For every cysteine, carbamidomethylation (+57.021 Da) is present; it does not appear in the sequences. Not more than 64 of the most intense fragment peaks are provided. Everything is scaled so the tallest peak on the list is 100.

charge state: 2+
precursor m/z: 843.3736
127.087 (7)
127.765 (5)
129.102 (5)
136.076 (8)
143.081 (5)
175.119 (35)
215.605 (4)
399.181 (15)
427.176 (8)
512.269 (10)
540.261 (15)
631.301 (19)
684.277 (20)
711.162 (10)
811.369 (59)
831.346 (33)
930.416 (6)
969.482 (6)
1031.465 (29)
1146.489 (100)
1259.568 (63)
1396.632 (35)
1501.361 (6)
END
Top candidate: AAM(+15.99)HLDTVFSFCDR (prob. 0.80) or SAMHLDTVFSFCDR (prob. 0.15)
More than one sequence is compatible with the scan.
Neutral mass: 1684.733 Da
Fragment annotation for the first candidate: 1146.489 -> y_9, 1259.568 -> y_10, 175.119 -> y_1, 1396.632 -> y_11, 831.346 -> y_6, 1031.465 -> y_8, 684.277 -> y_5, 540.261 -> b_5, 399.181 -> a_4, 512.269 -> a_5, 427.176 -> b_4, 930.416 -> y_7, 143.081 -> b_2

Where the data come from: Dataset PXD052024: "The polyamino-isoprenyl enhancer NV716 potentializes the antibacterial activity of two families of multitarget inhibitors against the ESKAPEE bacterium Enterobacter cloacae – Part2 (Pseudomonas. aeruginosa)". Taxonomy: Pseudomonas aeruginosa BWHPSA046. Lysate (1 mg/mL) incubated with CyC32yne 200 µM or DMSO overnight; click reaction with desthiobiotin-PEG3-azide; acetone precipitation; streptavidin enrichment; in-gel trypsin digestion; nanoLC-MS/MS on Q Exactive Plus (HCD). Sample details: strain: PAO1; material: total cell lysate; extract: streptavidin enrichment of desthiobiotin-clicked proteins. Protein cleavage by trypsin. The instrument in this experiment was Q Exactive Plus. Where isotope peaks gave a fragment's charge, it was converted to its singly charged m/z.